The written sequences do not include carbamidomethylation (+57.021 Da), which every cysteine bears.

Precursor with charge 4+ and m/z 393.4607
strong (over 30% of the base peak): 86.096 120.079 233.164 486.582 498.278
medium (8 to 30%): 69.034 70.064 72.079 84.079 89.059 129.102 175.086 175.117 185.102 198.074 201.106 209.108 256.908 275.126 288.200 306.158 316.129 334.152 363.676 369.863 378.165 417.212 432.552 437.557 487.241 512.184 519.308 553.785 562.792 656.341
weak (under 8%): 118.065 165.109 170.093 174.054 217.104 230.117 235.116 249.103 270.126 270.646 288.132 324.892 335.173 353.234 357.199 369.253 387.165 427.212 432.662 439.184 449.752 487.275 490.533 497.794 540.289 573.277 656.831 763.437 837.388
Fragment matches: 175.12 (y1), 288.20 (y2), 540.29 (y4), 270.65 (y4^2), 449.75 (y7^2), 498.28 (y8^2), 562.79 (y9^2), 437.56 (y10^3), 486.58 (y11^3), 553.79 (y9-H2O^2), 233.16 (a2), 288.13 (internal WE-CO), 306.16 (internal FW-CO), 316.13 (internal WE), 334.15 (internal FW), 70.06 (immonium P), 72.08 (immonium V), 84.08 (immonium K-NH3), 86.10 (immonium L/I), 120.08 (immonium F)
Suggested sequence: LFWEPMKVHDIR - high, 99%
Modified residues: none
Molecular formula: C74H111N19O17S
Intensity explained: 54%
Backbone bonds with an ion: 8 of 11
Order taken from the database: M6-V8, H9-D10

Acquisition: The sample was obtained from Homo sapiens. Sample details: material: kidney explant tissue (formalin-fixed paraffin-embedded); clinical group: non-diabetic control. The peptides result from digestion with trypsin. The instrument was 6550 iFunnel Q-TOF LC/MS, and the fragmentation method was CID.